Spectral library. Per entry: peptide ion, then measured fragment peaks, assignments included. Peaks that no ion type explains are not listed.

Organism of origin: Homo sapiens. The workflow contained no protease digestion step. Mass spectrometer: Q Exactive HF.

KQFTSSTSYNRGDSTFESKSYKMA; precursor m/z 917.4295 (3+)
[221.095] 7.3 [y2]
[239.150] 30.6 [b2-H2O]
[240.134] 38.1 [b2-NH3]
[257.162] 18.0 [b2]
[349.190] 23.7 [y3]
[387.202] 7.0 [b3-NH3]
[404.229] 14.0 [b3]
[505.274] 6.7 [b4]
[512.248] 6.8 [y4]
[599.289] 14.6 [y5]
[736.849] 14.2 [b13++]
[737.338] 11.1 [b13++ isotope]
[780.347] 6.5 [b14++]
[795.357] 7.1 [y14-NH3++]
[814.402] 15.0 [y7]
[815.392] 6.4 [y7 isotope]
[911.413] 23.1 [parent-H2O+++]
[911.749] 56.8 [parent-NH3+++]
[968.921] 15.4 [b17++]
[985.938] 6.6 [y17++]
[1003.443] 7.7 [b18-H2O++]
[1012.443] 8.5 [b18++]
[1012.950] 11.5 [b18++ isotope]
[1036.465] 10.1 [y18++]
[1076.486] 13.5 [b19++]
[1079.976] 15.9 [y19++]
[1119.998] 11.8 [b20++]
[1123.482] 26.7 [y20++]
[1174.002] 45.2 [y21++]
[1174.518] 47.1 [y10-NH3]
[1192.524] 10.2 [b21-H2O++]
[1238.520] 11.0 [y22-H2O++]
[1239.067] 12.3 [y22-NH3++]
[1247.523] 100.0 [y22++]
[1278.588] 14.6 [y11]
Estimated probability: 0.99